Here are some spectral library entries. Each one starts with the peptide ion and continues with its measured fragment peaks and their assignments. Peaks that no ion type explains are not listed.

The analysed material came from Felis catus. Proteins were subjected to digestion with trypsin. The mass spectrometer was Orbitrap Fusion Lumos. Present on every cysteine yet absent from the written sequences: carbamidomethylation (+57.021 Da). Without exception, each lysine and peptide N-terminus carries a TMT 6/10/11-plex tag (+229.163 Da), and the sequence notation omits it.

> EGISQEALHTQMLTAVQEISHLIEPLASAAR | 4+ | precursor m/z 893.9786
110.071	67	imm. H
175.119	10	y1
223.155	8	int LH-CO
225.098	9	int SH
230.114	8	int TQ
251.151	10	int LH
258.108	11	int QE
338.183	6	int ISH
529.318	14	b3
589.339	10	y11++
597.819	21	b9++
616.349	11	b4
639.339	7	b10-H2O++
648.344	22	b10++
685.398	80	y7
703.367	17	b11-H2O++
712.371	24	b11++
712.874	24	b11++ iso1
744.408	13	b5
777.892	26	b12++
814.441	55	y8
834.434	19	b13++
834.935	21	b13++ iso1
873.451	29	b6
875.952	37	b14-H2O++
884.958	14	b14++
885.460	17	b14++ iso1
889.727	19	precursor-NH3++++
889.976	8	precursor-NH3++++ iso1
911.471	33	b15-H2O++
920.476	30	b15++
927.524	100	y9
944.487	55	b7
953.521	9	y18++
961.004	7	b16-H2O++
961.506	12	b16-NH3++
970.012	14	b16++
970.512	23	b16++ iso1
1025.531	7	b17-NH3++
1034.039	13	b17++
1040.608	60	y10
1057.570	57	b8
1090.056	8	b18-NH3++
1098.560	21	b18++
1177.664	25	y11
1189.611	7	b20-H2O++
1194.628	8	b9
1264.696	31	y12
1377.781	8	y13
1506.822	9	y14
1634.871	7	y15
Estimated probability: 99%

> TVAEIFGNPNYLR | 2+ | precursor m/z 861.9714
120.080	27	imm. F
136.075	22	imm. Y
175.119	43	y1
212.102	21	int NP
230.170	100	intact tag
303.223	25	a1
331.218	65	b1
430.285	28	b2
501.322	31	b3
630.366	76	b4
662.364	26	y5
743.450	45	b5
833.426	25	y7
853.456	34	precursor-NH3++
890.520	30	b6
947.539	22	b7
980.497	35	y8
1061.578	61	b8
1093.573	46	y9
1222.612	37	y10
1293.657	49	y11
1392.724	43	y12
Estimated probability: 99%